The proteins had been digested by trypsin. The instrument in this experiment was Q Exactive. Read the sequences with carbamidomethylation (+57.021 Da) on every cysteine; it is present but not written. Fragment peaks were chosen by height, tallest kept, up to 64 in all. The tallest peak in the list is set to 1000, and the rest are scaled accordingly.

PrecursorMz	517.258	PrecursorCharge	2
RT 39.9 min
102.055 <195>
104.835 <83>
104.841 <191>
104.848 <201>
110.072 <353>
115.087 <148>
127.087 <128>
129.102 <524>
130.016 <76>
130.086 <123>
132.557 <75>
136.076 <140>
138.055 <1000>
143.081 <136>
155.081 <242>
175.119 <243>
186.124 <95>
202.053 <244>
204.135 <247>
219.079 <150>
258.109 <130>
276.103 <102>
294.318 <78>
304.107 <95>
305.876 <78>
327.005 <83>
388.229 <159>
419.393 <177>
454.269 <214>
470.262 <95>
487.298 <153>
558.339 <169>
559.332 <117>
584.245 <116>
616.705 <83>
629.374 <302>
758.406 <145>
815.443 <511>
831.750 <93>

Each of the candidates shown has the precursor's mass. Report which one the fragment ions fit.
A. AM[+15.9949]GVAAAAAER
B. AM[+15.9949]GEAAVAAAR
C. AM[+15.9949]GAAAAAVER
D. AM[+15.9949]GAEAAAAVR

AM[+15.9949]GEAAVAAAR, choice B.

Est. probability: 99%
Fragment annotation: y1+ 175.119, y4+ 388.229, y5+ 487.298, y6+ 558.339, y7+ 629.374, y8+ 758.406, y9+ 815.443, b2+ 219.079, b3+ 276.103, b2-CH4SO+ 155.081, GEA internal 258.109, immonium E 102.055